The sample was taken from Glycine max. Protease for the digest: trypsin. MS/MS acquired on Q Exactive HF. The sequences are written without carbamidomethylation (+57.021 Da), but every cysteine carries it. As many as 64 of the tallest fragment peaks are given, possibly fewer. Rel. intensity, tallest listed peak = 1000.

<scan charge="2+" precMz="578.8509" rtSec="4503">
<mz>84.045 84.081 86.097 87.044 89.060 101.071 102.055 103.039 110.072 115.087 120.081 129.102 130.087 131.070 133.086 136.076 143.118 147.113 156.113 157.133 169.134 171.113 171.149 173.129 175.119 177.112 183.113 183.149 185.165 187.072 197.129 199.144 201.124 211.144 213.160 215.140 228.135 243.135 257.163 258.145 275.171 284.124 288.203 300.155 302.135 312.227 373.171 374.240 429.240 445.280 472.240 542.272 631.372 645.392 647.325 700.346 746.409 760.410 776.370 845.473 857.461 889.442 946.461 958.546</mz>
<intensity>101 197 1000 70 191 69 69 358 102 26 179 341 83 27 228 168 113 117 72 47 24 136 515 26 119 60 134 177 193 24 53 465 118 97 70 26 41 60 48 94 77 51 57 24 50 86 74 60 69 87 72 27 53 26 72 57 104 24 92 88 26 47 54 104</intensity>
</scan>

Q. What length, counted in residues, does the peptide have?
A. The peptide is 11 residues long.

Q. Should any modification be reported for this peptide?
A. No, none to report.

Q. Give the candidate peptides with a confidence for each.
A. {"VVLVDSVAVQK": 0.99}

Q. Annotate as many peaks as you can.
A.
86.097,immonium L/I
171.149,a2
199.144,b2
129.102,y1-H2O
84.081,immonium K-NH3
147.113,y1
746.409,y7
958.546,y9
84.045,immonium Q-NH3
258.145,y2-NH3
845.473,y8
445.280,y4
312.227,b3
130.087,y1-NH3
275.171,y2
373.171,int DSVA
101.071,immonium Q
374.240,y3
631.372,y6
284.124,int VDS-H2O
302.135,int VDS
257.163,y2-H2O

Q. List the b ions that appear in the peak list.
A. b2 and b3.

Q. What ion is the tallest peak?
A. Identity of m/z 86.097: immonium L/I - the immonium ion of leucine or isoleucine.

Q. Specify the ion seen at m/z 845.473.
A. That peak, m/z 845.473, is y8: the last 8 residues (VDSVAVQK), charge 1+.

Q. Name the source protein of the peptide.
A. phosphoribosylformylglycinamidine synthase (LOC100818572, K7LRK7), residues 684 to 694 (not unique: other genes encoding it, 1).